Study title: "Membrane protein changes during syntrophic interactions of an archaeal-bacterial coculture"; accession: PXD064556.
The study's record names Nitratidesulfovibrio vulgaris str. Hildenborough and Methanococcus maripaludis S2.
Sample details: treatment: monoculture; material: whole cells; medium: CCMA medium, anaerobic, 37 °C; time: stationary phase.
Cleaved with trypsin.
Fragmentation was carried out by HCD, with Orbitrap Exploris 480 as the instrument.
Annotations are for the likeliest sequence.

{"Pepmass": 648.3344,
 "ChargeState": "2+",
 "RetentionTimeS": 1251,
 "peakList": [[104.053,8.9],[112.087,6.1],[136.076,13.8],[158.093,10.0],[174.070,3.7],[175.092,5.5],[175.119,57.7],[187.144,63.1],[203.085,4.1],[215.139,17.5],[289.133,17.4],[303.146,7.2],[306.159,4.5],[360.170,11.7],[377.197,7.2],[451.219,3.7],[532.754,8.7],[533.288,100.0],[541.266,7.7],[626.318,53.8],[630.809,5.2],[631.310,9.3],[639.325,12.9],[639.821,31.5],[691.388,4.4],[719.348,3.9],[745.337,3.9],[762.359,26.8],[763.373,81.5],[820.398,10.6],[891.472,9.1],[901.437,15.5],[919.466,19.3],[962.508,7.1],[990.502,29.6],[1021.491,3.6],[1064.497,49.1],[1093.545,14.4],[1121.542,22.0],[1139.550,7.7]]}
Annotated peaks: 175.12: y1 +R | 306.16: y2 +M | 377.20: y3 +A | 533.29: y5 +GV | 762.36: y7 +ND | 541.27: y9++ +YR | 215.14: b2 +TI | 763.37: b6 | 820.40: b7 +G | 919.47: b8 +V | 990.50: b9 +A | 1121.54: b10 +M | 158.09: y1-NH3 | 289.13: y2-NH3 | 360.17: y3-NH3 | 745.34: y7-NH3 | 451.22: y8-NH3++ | 1064.50: y9-NH3 | 532.75: y9-NH3++ | 187.14: a2 | 891.47: a8 | 962.51: a9 | 1093.55: a10 | 639.33: prec-H2O++ | 639.82: prec-NH3++ | 175.09: int(AM-CO) | 203.09: int(AM) | 104.05: immonium M | 112.09: immonium R-NH3 | 136.08: immonium Y
Match: TIYRNDGVAMR
Probability: 0.99
Lower-ranked matches: none
Error: +7.0 ppm; Intensity explained: 85%; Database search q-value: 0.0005; From protein: Methyl-coenzyme M reductase subunit gamma (mcrG, Q6LWZ6); Residues: 219-229; Observed mass: 1294.654 Da; Termini: one end was not made by the enzyme; Order taken from the database: T1-I2, Y3-R4, N5-D6